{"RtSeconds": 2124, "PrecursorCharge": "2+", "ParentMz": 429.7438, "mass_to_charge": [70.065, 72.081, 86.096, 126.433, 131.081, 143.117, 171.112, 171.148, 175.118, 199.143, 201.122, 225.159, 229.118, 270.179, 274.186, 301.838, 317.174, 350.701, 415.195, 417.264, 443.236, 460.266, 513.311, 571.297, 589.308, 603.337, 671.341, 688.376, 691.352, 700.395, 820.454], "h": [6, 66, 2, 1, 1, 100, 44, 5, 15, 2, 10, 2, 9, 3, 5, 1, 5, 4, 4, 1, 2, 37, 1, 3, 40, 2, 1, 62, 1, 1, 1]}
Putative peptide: AVVEWVR
Assignment confidence: almost certain, 99%
Modifications: none; Formula: C40H63N11O10; Calculated mass: 857.4759 Da; Mass error: -3.4 ppm; Bond coverage: 5 of 6; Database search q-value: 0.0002; Species: Sordaria macrospora; Order not shown by the fragments: A1-V2
Ion assignments: 72.081 is Imm-V, 143.117 is a2+, 171.112 is b2+, 171.148 is VV-CO internal, 175.118 is y1+, 199.143 is VV internal, 201.122 is VE-CO internal, 229.118 is VE internal, 270.179 is b3+, 274.186 is y2+, 415.195 is VEW internal, 443.236 is y3-NH3+, 460.266 is y3+, 571.297 is y4-H2O+, 589.308 is y4+, 688.376 is y5+

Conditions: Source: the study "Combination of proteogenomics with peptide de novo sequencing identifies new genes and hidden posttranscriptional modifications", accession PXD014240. Sample organism: Sordaria macrospora. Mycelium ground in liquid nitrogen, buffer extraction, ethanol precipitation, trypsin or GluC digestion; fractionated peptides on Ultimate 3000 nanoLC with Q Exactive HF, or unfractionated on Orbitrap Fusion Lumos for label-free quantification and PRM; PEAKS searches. Recorded for this sample: strain: R19027 (wild type); genotype: wild type; genome: PRJNA391581; material: mycelium; time: 7 days; medium: BMM liquid medium; method: trypsin digestion, pH 8. Proteolysis was carried out with trypsin.